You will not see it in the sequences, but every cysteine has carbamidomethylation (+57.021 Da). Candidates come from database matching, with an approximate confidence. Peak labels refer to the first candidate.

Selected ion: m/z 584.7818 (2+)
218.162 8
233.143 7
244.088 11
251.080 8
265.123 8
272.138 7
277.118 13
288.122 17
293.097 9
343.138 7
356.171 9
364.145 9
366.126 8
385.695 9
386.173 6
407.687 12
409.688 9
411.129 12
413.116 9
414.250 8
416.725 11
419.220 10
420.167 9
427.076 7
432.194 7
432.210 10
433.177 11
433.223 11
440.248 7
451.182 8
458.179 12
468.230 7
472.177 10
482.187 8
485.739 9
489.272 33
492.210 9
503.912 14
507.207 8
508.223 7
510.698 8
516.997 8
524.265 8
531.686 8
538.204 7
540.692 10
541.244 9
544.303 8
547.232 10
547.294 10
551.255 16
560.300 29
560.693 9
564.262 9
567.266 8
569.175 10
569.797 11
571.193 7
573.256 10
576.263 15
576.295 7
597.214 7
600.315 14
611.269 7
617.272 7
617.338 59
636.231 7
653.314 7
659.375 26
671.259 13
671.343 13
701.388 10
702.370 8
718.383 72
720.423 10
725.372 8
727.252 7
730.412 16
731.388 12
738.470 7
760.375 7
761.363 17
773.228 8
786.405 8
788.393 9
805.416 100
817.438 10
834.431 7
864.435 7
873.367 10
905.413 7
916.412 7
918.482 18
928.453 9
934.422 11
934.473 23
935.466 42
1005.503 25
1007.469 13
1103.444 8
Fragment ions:
- y(2)-NH3, 272.14
- b(3), 364.15
- b(4)-H2O, 433.18
- b(4), 451.18
- y(4), 489.27
- parent-NH3++, 576.26
- y(5)-NH3, 600.32
- y(5), 617.34
- y(6), 718.38
- y(7)-NH3, 788.39
- y(7), 805.42
- y(8), 934.47
- y(9), 1005.50
Proposed peptide: YAESTQSINR
Assignment confidence: 99%
Lower-ranked matches: none
Mods: none
Theoretical neutral mass: 1167.5520 Da
Bonds covered: 6 of 9

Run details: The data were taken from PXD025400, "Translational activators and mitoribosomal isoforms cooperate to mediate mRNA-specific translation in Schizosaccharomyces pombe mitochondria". The biological material was derived from Schizosaccharomyces pombe 927. The sample: material: mitochondria; extract: anti-cMyc immunoprecipitate. Proteins were cut into peptides with trypsin. Measurements were performed with timsTOF Pro as the instrument.